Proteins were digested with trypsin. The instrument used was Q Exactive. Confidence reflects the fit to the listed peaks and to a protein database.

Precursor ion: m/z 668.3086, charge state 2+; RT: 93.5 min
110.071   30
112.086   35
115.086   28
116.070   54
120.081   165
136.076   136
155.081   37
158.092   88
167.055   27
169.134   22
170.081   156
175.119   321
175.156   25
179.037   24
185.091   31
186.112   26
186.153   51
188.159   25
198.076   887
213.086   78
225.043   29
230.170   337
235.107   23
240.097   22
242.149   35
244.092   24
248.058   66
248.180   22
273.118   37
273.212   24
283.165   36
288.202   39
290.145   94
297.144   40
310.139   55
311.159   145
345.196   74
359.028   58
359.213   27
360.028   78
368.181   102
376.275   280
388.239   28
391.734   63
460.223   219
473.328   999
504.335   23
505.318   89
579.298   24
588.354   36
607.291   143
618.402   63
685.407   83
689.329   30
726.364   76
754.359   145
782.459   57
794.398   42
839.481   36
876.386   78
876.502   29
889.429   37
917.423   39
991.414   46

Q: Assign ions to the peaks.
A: 112.086 -> imm(R-NH3) | 120.081 -> imm(F) | 136.076 -> imm(Y) | 158.092 -> y1-NH3 | 175.119 -> y1 | 230.170 -> intact tag | 273.118 -> y2-NH3 | 290.145 -> y2 | 345.196 -> b1 | 460.223 -> b2 | 579.298 -> a3 | 607.291 -> b3 | 726.364 -> a4 | 754.359 -> b4 | 876.386 -> y6 | 889.429 -> a5 | 917.423 -> b5 | 991.414 -> y7

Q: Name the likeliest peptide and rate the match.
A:
#1 (tmt)-DDFFYEDR (0.99)

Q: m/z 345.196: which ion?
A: m/z 345.196 is b1: the first residue (D), charge 1+.

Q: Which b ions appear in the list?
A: b1, b2, b3, b4 and b5.

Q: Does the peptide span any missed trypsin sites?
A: None present.

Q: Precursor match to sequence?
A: Expected m/z 668.3064; deviation +3.3 ppm.